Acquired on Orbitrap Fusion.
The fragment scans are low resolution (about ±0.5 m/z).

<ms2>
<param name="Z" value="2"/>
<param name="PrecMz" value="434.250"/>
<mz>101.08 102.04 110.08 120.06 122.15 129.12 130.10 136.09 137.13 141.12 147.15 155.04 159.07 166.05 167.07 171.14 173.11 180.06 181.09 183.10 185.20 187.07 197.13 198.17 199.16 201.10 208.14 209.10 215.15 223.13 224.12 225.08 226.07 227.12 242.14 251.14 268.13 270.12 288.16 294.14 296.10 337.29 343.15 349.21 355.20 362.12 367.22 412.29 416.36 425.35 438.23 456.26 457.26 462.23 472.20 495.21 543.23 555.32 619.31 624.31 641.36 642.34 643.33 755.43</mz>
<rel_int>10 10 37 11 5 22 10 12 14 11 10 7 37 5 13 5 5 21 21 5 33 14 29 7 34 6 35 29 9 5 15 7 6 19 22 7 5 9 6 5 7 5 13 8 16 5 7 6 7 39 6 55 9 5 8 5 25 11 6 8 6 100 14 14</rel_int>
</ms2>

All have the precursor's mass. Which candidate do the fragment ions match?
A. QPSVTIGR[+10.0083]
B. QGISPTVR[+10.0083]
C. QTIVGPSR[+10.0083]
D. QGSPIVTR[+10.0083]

Option A: QPSVTIGR[+10.0083].

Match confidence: 99%
Peak identities: 101.08 a1, 167.07 y1-H2O, 185.20 y1, 208.14 b2-H2O, 224.12 y2-H2O, 226.07 b2, 242.14 y2, 296.10 b3-NH3, 337.29 y3-H2O, 355.20 y3, 412.29 b4, 425.35 p-H2O++, 438.23 y4-H2O, 456.26 y4, 457.26 y4 iso1, 495.21 b5-H2O, 555.32 y5, 624.31 y6-H2O, 642.34 y6, 643.33 y6 iso1